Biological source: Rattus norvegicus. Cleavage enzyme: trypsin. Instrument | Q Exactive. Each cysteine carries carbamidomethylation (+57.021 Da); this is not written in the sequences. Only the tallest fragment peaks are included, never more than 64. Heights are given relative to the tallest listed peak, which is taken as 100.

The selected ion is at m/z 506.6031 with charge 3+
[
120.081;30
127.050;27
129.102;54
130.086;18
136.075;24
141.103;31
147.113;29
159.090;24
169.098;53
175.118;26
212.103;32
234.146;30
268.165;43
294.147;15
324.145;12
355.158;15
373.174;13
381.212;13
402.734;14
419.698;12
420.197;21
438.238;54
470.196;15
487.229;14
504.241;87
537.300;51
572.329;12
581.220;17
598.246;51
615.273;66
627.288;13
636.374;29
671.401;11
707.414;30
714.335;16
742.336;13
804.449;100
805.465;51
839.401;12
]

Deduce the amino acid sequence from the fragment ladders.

Precursor m/z = 506.6031, charge = 3+, neutral mass = 1516.787 Da.

y ladder as read from the C-terminus, with water plus a proton (19.018) as the base:
y1 147.113: +128.095 = K
y2 234.146: +87.033 = S
y3 381.212: +147.066 = F
y4 438.238: +57.026 = G
y5 537.300: +99.062 = V
y6 636.374: +99.074 = V
y7 707.414: +71.040 = A
y8 804.449: +97.035 = P
Intact peptide (MH+) less the final y ion: 713.35 = residues left unassigned

From the N-terminus, the b series, with one proton (1.007) as its origin:
b? 373.174: +372.167 = maybe W + W
b? 615.273: +242.099 = possibly N + Q
b? 714.335: +99.062 = V

So far the sequence reads <gap 372.167><gap 242.099>VPAVVGFSK, with masses in place of the unread parts.

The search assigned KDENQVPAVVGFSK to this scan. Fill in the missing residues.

- KDE: calculated 372.164, observed 372.167
- NQ: calculated 242.102, observed 242.099
Total: 1516.789 Da calculated, 1516.787 Da from the precursor.

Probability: 99%
Marked peaks: 147.113 [y1], 234.146 [y2], 381.212 [y3], 438.238 [y4], 537.300 [y5], 636.374 [y6], 707.414 [y7], 804.449 [y8], 402.734 [y8^2], 373.174 [b3], 615.273 [b5], 714.335 [b6], 129.102 [y1-18], 130.086 [y1-17], 355.158 [b3-18], 470.196 [b4-17], 598.246 [b5-17], 141.103 [int. PA-28], 169.098 [int. PA], 268.165 [int. VPA], 120.081 [F immonium]